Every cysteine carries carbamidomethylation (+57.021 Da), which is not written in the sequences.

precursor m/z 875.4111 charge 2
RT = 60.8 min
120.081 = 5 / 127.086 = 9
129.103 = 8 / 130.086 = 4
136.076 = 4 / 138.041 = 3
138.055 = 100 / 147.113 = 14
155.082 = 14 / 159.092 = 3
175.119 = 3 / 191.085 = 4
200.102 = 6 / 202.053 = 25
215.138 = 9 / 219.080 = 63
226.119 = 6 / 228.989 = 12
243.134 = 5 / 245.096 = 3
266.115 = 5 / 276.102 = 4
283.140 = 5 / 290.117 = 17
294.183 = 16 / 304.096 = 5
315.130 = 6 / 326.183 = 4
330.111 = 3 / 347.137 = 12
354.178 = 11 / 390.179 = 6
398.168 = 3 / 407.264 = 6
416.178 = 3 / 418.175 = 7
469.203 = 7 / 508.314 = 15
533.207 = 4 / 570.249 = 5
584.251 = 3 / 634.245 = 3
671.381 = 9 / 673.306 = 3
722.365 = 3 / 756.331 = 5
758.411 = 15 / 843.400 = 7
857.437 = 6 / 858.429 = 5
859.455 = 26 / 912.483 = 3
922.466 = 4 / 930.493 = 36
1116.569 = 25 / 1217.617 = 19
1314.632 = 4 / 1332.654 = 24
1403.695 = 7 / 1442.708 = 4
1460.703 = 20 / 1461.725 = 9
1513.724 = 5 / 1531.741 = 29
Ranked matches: {"AM[+15.9949]AGADTWATSYTLFK": 0.99}
PTMs: oxidation on M2
Measured neutral mass: 1748.808 Da
Annotation: b2+ (219.080); y8+ (930.493); y14+ (1531.741); y7+ (859.455); y9+ (1116.569); y11+ (1332.654); y13+ (1460.703); y10+ (1217.617); b3+ (290.117); y2+ (294.183); y4+ (508.314); y6+ (758.411); y1+ (147.113); b2-CH4SO+ (155.082); b4+ (347.137); b5-CH4SO+ (354.178); TL internal (215.138); y5+ (671.381); y1-H2O+ (129.103); b6-CH4SO+ (469.203); y12+ (1403.695); b5+ (418.175); y3+ (407.264); AGAD internal (315.130); a5+ (390.179); b3-CH4SO+ (226.119); AGA internal (200.102); b8-CH4SO+ (756.331); b7-CH4SO+ (570.249); b4-CH4SO+ (283.140); y14-H2O+ (1513.724); F immonium (120.081); b6+ (533.207); M[+15.9949]AG internal (276.102); Y immonium (136.076); a2+ (191.085); y11-H2O+ (1314.632); y13-H2O+ (1442.708); y1-NH3+ (130.086); b7+ (634.245); W immonium (159.092); y8-H2O+ (912.483)

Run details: Sample details: organism: Metallosphaera javensis; material: whole cells; treatment: none (host monoculture). Proteolysis was carried out with trypsin. Spectra were recorded on Orbitrap Exploris 480 using HCD fragmentation.